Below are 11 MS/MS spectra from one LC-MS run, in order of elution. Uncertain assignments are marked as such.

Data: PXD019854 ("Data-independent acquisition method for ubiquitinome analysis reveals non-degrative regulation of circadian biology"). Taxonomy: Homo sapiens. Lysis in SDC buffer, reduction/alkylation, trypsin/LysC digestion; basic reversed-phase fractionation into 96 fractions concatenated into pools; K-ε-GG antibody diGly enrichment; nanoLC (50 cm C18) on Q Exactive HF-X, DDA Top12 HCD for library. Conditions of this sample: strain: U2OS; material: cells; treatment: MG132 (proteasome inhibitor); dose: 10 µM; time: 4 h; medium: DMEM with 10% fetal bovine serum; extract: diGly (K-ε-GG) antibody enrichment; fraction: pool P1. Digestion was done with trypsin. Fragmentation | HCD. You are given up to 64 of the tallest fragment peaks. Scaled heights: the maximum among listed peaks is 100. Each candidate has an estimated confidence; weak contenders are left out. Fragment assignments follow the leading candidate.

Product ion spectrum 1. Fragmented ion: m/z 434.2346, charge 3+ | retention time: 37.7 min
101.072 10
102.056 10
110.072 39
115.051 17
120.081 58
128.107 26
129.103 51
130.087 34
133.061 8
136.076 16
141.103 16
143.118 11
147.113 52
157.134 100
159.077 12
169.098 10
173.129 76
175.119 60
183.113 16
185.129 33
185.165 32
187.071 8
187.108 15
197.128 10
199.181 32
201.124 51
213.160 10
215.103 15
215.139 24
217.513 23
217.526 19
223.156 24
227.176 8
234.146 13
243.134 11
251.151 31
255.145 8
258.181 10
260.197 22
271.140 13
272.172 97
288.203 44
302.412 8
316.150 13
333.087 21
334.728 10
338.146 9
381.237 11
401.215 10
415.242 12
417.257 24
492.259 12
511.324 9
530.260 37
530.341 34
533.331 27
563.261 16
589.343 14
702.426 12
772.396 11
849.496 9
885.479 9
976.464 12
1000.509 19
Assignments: 175.119 = y1+ +R | 272.172 = y2+ +P | 401.215 = y3+ +E | 530.260 = y4+ +E | 772.396 = y5+ +K(+114.04) | 885.479 = y6+ +L | 1000.509 = y7+ +D | 201.124 = b2+ +VT | 255.145 = y2-NH3+ | 183.113 = b2-H2O+ | 173.129 = a2+ | 316.150 = int TVD | 102.056 = immonium E
Candidate: VTVDLK(+114.04)EEPR picked at isotope +1
Estimated probability: 99%
Other possibilities: nothing close
Matched intensity: 28%
Protein's organism: Homo sapiens

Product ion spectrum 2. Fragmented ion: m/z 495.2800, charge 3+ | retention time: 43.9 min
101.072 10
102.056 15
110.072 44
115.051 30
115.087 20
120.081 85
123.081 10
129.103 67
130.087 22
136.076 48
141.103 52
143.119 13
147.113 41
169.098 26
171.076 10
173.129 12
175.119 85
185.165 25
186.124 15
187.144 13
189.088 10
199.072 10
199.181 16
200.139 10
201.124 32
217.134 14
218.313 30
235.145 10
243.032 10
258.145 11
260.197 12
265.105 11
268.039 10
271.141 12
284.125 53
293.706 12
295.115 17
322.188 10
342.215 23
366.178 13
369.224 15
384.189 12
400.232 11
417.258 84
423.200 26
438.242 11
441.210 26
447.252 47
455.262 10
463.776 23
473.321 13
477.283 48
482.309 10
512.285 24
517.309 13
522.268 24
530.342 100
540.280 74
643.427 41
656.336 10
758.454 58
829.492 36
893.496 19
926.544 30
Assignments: 175.119 = y1+ +R | 417.258 = y2+ +K(+114.04) | 530.342 = y3+ +L | 643.427 = y4+ +L | 758.454 = y5+ +D | 829.492 = y6+ +A | 926.544 = y7+ +P | 463.776 = y7++ | 400.232 = y2-NH3+ | 455.262 = y7-NH3++ | 199.072 = b2-H2O+ | 441.210 = b3-H2O+ | 540.280 = b4-H2O+ | 102.056 = a1+ | 189.088 = a2+ | 284.125 = int PAD
Candidate: ESK(+114.04)VPADLLK(+114.04)R
Estimated probability: 90%
Other possibilities: nothing close
Matched intensity: 38%
Protein's organism: Homo sapiens

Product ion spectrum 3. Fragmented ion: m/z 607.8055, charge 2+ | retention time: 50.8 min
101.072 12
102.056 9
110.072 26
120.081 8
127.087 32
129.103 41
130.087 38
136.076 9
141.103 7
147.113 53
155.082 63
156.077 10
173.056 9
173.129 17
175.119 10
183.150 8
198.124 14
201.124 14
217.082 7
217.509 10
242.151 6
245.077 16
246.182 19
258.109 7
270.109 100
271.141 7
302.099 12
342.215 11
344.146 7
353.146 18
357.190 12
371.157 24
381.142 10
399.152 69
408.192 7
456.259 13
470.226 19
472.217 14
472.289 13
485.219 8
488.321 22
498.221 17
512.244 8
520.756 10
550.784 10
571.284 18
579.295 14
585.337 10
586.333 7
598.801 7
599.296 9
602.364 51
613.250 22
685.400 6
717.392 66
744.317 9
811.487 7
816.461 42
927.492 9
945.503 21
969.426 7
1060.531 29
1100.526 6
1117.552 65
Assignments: 147.113 = y1+ +K | 246.182 = y2+ +V | 488.321 = y3+ +K(+114.04) | 602.364 = y4+ +N | 717.392 = y5+ +D | 816.461 = y6+ +V | 945.503 = y7+ +E | 1060.531 = y8+ +D | 1117.552 = y9+ +G | 155.082 = b2+ +PG | 270.109 = b3+ +D | 399.152 = b4+ +E | 498.221 = b5+ +V | 613.250 = b6+ +D | 969.426 = b8+ +NK(+114.04) | 485.219 = b8++ | 129.103 = y1-H2O+ | 130.087 = y1-NH3+ | 585.337 = y4-NH3+ | 927.492 = y7-H2O+ | 1100.526 = y9-NH3+ | 381.142 = b4-H2O+ | 127.087 = a2+ | 371.157 = a4+ | 470.226 = a5+ | 598.801 = precursor-H2O++ | 599.296 = precursor-NH3++ | 173.056 = int GD | 217.082 = int DE-CO | 245.077 = int DE | 302.099 = int GDE | 342.215 = int K(+114.04)V | 344.146 = int DEV | 357.190 = int NK(+114.04) | 456.259 = int NK(+114.04)V | 472.217 = int DNK(+114.04) | 571.284 = int VDNK(+114.04) | 102.056 = immonium E
Candidate: PGDEVDNK(+114.04)VK
Estimated probability: 99%
Other possibilities: nothing close
Matched intensity: 78%
Protein's organism: Homo sapiens

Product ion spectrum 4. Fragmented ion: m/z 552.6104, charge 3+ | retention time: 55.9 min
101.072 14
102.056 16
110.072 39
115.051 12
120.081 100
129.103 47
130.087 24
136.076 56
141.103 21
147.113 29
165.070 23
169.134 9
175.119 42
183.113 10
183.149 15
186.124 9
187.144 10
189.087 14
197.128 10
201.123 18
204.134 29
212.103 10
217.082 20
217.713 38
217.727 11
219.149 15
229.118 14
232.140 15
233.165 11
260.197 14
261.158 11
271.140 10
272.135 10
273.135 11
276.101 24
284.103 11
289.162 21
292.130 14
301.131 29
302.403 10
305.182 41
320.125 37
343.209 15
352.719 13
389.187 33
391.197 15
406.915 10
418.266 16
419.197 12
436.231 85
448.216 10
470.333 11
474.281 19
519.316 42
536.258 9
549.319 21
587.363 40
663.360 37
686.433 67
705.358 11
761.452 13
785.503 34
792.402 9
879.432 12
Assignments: 175.119 = y1+ +R | 289.162 = y2+ +N | 436.231 = y3+ +F | 549.319 = y4+ +I | 663.360 = y5+ +N | 792.402 = y6+ +E | 879.432 = y7+ +S | 229.118 = b2+ +LD | 705.358 = b5+ +K(+114.04)YA | 272.135 = y2-NH3+ | 201.123 = a2+ | 102.056 = immonium E | 120.081 = immonium F | 136.076 = immonium Y
Candidate: LDK(+114.04)YAASENIFNR picked at isotope +1
Estimated probability: 99%
Other possibilities: nothing close
Matched intensity: 31%
Protein's organism: Homo sapiens

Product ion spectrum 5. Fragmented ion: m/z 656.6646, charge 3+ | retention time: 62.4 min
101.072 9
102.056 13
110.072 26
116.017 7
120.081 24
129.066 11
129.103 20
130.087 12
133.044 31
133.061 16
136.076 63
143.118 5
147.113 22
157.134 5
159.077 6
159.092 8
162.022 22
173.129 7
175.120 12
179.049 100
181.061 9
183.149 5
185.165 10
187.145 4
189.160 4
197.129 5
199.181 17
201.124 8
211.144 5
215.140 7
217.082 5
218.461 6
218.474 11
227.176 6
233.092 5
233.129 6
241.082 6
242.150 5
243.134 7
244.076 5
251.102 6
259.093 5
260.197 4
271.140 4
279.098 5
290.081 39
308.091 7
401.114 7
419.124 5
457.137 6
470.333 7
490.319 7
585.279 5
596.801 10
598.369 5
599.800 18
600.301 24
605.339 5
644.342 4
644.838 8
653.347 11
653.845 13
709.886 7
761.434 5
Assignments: 179.049 = y1+ +C(+57.02) | 308.091 = y2+ +E | 598.369 = b3+ +K(+114.04)K(+114.04)L | 761.434 = b4+ +Y | 596.801 = b8++ | 653.347 = b9++ +L | 709.886 = b10++ +L | 290.081 = y2-H2O+ | 419.124 = y3-H2O+ | 644.342 = b9-H2O++ | 644.838 = b9-NH3++ | 101.072 = immonium Q | 102.056 = immonium E | 133.044 = immonium C(cam) | 136.076 = immonium Y | 653.845 = b9++ isotope
Candidate: K(+114.04)K(+114.04)LYSSEQLLIEEC(+57.02)
Estimated probability: 80%
Other possibilities: another sequence or form - 20%

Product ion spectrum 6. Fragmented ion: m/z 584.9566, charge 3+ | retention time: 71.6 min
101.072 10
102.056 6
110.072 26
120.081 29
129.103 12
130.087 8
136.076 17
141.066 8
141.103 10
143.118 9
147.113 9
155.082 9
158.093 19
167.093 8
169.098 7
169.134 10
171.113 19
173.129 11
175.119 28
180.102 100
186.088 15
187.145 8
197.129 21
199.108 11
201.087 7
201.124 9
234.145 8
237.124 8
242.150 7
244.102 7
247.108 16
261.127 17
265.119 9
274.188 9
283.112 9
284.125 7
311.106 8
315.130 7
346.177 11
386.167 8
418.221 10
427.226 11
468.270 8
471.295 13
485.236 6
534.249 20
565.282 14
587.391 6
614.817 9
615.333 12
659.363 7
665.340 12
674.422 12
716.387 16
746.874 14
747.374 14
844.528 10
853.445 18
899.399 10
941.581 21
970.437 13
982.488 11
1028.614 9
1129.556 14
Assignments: 175.119 = y1+ +R | 274.188 = y2+ +V | 468.270 = y3+ +H(+57.02) | 615.333 = y4+ +F | 716.387 = y5+ +T | 853.445 = y6+ +H | 427.226 = y6++ | 982.488 = y7+ +E | 1129.556 = y8+ +F | 565.282 = y8++ | 614.817 = y9++ +V | 665.340 = y10++ +T | 746.874 = y11++ +Y | 261.127 = b2+ +IM(+15.99) | 158.093 = y1-NH3+ | 418.221 = y6-H2O++ | 197.129 = b2-CH4SO+ | 102.056 = immonium E | 110.072 = immonium H | 120.081 = immonium F | 136.076 = immonium Y | 747.374 = y11++ isotope
Candidate: IM(+15.99)YTVFEHTFH(+57.02)VR
Estimated probability: 75%
Other possibilities: another sequence or form - 25%

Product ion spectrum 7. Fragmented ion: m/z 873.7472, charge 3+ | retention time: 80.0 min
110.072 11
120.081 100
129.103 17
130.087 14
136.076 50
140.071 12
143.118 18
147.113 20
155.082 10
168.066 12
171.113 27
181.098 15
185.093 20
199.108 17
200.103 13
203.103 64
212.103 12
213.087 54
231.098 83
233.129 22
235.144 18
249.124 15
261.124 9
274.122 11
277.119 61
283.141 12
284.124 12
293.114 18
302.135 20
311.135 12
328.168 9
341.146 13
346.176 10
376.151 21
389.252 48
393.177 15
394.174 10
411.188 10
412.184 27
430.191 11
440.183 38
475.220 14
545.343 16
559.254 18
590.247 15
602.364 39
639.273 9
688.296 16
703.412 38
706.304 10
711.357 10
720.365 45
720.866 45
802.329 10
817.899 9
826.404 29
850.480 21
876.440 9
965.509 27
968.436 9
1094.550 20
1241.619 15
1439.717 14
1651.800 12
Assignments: 147.113 = y1+ +K | 389.252 = y2+ +K(+114.04) | 545.343 = y4+ +GV | 602.364 = y5+ +G | 703.412 = y6+ +T | 850.480 = y7+ +F | 965.509 = y8+ +N(+0.98) | 1094.550 = y9+ +E | 1241.619 = y10+ +F | 1439.717 = y12+ +PT | 720.365 = y12++ | 1651.800 = y14+ +PD | 826.404 = y14++ | 231.098 = b2+ +TE | 302.135 = b3+ +A | 430.191 = b5+ +GA | 706.304 = b7+ +FE | 968.436 = b9+ +YV | 129.103 = y1-H2O+ | 130.087 = y1-NH3+ | 711.357 = y12-H2O++ | 213.087 = b2-H2O+ | 284.124 = b3-H2O+ | 341.146 = b4-H2O+ | 412.184 = b5-H2O+ | 559.254 = b6-H2O+ | 688.296 = b7-H2O+ | 203.103 = a2+ | 171.113 = int PT-CO | 181.098 = int PT-H2O | 199.108 = int PT | 200.103 = int AGA | 249.124 = int TF | 277.119 = int FE | 293.114 = int EY | 328.168 = int PTF-H2O | 346.176 = int PTF | 411.188 = int PDPT | 440.183 = int FEY | 475.220 = int YVPD | 590.247 = int PTFEN(+0.98) | 120.081 = immonium F | 136.076 = immonium Y | 720.866 = y12++ isotope
Candidate: TEAGAFEYVPDPTFEN(+0.98)FTGGVK(+114.04)K
Estimated probability: 90%
Other possibilities: nothing close
Matched intensity: 82%
Protein's organism: Homo sapiens

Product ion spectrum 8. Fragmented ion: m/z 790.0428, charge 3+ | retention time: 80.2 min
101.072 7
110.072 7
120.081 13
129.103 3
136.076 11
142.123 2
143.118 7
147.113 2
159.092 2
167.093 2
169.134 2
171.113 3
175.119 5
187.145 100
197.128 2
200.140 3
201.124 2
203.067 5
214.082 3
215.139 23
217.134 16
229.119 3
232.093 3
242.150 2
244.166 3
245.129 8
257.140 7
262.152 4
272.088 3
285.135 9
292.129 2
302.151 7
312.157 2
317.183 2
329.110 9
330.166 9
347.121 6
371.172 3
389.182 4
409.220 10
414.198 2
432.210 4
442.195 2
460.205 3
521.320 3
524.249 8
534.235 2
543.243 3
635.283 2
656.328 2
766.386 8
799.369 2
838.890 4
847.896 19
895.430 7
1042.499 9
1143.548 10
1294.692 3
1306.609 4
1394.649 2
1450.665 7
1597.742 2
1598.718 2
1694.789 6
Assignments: 175.119 = y1+ +R | 262.152 = y2+ +S | 409.220 = y3+ +F | 524.249 = y4+ +D | 766.386 = y5+ +K(+114.04) | 895.430 = y6+ +E | 1042.499 = y7+ +F | 1143.548 = y8+ +T | 1306.609 = y9+ +Y | 1450.665 = y11+ +GS | 1597.742 = y12+ +F | 799.369 = y12++ | 1694.789 = y13+ +P | 847.896 = y13++ | 215.139 = b2+ +TL | 330.166 = b3+ +N(+0.98) | 838.890 = y13-H2O++ | 197.128 = b2-H2O+ | 312.157 = b3-H2O+ | 543.243 = b6-H2O+ | 656.328 = b7-H2O+ | 187.145 = a2+ | 143.118 = int GL-CO | 171.113 = int GL | 201.124 = int LN(+0.98)-CO | 203.067 = int N(+0.98)S | 214.082 = int SSG-H2O | 217.134 = int PF-CO | 229.119 = int LN(+0.98) | 232.093 = int SSG | 245.129 = int PF | 292.129 = int FGS | 302.151 = int PFG | 347.121 = int N(+0.98)SSG | 389.182 = int PFGS | 120.081 = immonium F | 136.076 = immonium Y
Candidate: TLN(+0.98)SSGLPFGSYTFEK(+114.04)DFSR
Estimated probability: 90%
Other possibilities: nothing close
Matched intensity: 79%
Protein's organism: Homo sapiens

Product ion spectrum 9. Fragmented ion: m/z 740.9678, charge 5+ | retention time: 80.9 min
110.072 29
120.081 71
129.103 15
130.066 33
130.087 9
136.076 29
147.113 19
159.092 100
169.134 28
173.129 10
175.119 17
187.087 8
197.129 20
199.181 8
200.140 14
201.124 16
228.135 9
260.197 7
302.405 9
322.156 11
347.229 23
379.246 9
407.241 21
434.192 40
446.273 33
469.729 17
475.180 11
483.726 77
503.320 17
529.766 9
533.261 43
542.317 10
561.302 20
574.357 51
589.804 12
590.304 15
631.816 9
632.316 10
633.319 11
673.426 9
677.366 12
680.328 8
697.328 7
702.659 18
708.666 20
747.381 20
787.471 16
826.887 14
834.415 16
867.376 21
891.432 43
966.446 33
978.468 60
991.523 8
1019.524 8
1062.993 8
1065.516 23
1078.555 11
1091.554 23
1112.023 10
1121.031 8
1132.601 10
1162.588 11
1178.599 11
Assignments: 147.113 = y1+ +K | 260.197 = y2+ +L | 347.229 = y3+ +S | 503.320 = y5+ +GV | 574.357 = y6+ +A | 673.426 = y7+ +V | 787.471 = y8+ +N | 991.523 = y10+ +GM(+15.99) | 1078.555 = y11+ +S | 407.241 = b4+ | 529.766 = b10++ | 1121.031 = b21++ | 129.103 = y1-H2O+ | 130.087 = y1-NH3+ | 1112.023 = b21-H2O++ | 379.246 = a4+ | 228.135 = int VAG | 110.072 = immonium H | 159.092 = immonium W
Candidate: LGVHPLSC(+57.02)HGW(+15.99)VLGEHGDSSVPVWSGM(+15.99)NVAGVSLK
Estimated probability: 30%
Other possibilities: another sequence or form - 70%

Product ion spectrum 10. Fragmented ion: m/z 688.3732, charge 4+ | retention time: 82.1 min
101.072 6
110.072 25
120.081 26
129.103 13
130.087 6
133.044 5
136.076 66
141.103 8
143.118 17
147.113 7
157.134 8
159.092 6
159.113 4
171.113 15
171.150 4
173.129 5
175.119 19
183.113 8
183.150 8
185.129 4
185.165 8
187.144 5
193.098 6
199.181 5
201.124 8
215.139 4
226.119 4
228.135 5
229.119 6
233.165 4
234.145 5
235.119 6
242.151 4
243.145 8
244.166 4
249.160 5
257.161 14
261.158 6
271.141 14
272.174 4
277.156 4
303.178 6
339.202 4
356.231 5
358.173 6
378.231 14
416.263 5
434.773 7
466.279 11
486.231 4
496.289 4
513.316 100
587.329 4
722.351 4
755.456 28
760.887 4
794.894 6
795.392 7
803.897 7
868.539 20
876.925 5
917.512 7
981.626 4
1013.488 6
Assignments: 175.119 = y1+ +R | 303.178 = y2+ +Q | 416.263 = y3+ +I | 513.316 = y4+ +P | 257.161 = y4++ | 755.456 = y5+ +K(+114.04) | 378.231 = y5++ | 868.539 = y6+ +L | 434.773 = y6++ | 981.626 = y7+ +L | 358.173 = b2+ +DK(+114.04) | 486.231 = b3+ +Q | 803.897 = b14++ | 496.289 = y4-NH3+ | 794.894 = b14-H2O++ | 143.118 = int LG-CO | 157.134 = int AL-CO | 171.113 = int LG | 185.129 = int AL | 201.124 = int LD-CO | 229.119 = int LD | 242.151 = int IQ | 249.160 = int YL-CO | 277.156 = int YL | 339.202 = int PIQ | 356.231 = int LK(+114.04) | 101.072 = immonium Q | 110.072 = immonium H | 136.076 = immonium Y | 795.392 = b14-H2O++ isotope
Candidate: DK(+114.04)QQALGDHLDLASYLLK(+114.04)PIQR
Estimated probability: 40%
Other possibilities: another sequence or form - 60%

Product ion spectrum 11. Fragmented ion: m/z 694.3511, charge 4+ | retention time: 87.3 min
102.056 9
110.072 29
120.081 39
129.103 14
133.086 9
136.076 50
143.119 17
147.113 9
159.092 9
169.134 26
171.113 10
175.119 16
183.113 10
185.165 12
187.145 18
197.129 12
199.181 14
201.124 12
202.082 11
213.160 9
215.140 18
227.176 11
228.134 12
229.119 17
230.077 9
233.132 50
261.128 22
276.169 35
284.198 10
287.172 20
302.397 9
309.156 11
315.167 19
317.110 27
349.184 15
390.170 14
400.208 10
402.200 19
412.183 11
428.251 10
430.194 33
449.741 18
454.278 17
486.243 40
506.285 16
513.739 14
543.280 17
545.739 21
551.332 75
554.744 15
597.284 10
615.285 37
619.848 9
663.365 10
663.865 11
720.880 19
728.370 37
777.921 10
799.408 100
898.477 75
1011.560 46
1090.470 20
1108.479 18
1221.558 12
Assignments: 175.119 = y1+ +R | 349.184 = y3+ +SS | 486.243 = y4+ +H | 615.285 = y5+ +E | 728.370 = y6+ +I | 799.408 = y7+ +A | 400.208 = y7++ | 898.477 = y8+ +V | 449.741 = y8++ | 1011.560 = y9+ +I | 506.285 = y9++ | 619.848 = y12++ +GGI | 663.365 = y13++ +S | 720.880 = y14++ +D | 261.128 = b2+ +M(+15.99)L | 390.170 = b3+ +E | 1108.479 = b9+ | 554.744 = b9++ | 1221.558 = b10+ +I | 197.129 = b2-CH4SO+ | 1090.470 = b9-H2O+ | 545.739 = b9-H2O++ | 233.132 = a2+ | 143.119 = int GI-CO | 171.113 = int GI | 185.165 = int IV-CO | 187.145 = int TI-CO | 199.181 = int IL-CO | 201.124 = int LD-CO | 202.082 = int SGG | 213.160 = int IV | 215.140 = int TI | 227.176 = int IL | 228.134 = int GGI | 229.119 = int LD | 284.198 = int GII | 315.167 = int SGGI | 317.110 = int DSGG | 102.056 = immonium E | 110.072 = immonium H | 136.076 = immonium Y | 663.865 = y13++ isotope
Candidate: M(+15.99)LEGPHYYTILDSGGIIVAIEHSSR
Estimated probability: 99%
Other possibilities: nothing close
Matched intensity: 70%
Protein's organism: Homo sapiens